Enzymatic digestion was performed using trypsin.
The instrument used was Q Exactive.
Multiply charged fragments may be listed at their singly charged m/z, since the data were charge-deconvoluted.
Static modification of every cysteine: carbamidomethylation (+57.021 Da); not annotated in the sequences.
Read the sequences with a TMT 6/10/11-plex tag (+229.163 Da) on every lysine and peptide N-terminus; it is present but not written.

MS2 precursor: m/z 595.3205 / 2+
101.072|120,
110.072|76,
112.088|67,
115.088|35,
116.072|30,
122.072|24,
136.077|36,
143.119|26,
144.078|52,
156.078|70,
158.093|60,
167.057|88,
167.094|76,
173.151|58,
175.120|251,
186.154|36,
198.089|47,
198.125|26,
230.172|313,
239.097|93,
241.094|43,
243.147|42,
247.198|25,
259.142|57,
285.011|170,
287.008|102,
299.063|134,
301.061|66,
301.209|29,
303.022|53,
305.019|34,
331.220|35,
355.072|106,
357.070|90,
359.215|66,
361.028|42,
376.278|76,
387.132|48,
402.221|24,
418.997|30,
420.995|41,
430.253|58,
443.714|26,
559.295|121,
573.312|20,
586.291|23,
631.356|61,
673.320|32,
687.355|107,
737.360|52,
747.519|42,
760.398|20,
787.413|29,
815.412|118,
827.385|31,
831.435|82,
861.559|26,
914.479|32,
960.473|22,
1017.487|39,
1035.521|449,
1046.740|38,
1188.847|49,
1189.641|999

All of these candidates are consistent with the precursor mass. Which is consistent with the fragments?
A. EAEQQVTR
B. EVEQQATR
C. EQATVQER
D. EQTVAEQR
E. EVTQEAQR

Final answer: A, EAEQQVTR. b and y ions that find a matching peak: 10 for A, 4 for B, 3 for C, 3 for D and 3 for E.

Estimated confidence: secure, 99%
Peak identities:
y1 +R 175.120
y5 631.356
y6 +E 760.398
y7 +A 831.435
b1 +E 359.215
b2 +A 430.253
b3 +E 559.295
b4 +Q 687.355
b5 +Q 815.412
b6 +V 914.479
y1-NH3 158.093
y2-NH3 259.142
y4-H2O++ 243.147
a1 331.220
a5 787.413
precursor 1189.641
imm(Q) 101.072
imm(R-NH3) 112.088
tag ion 230.172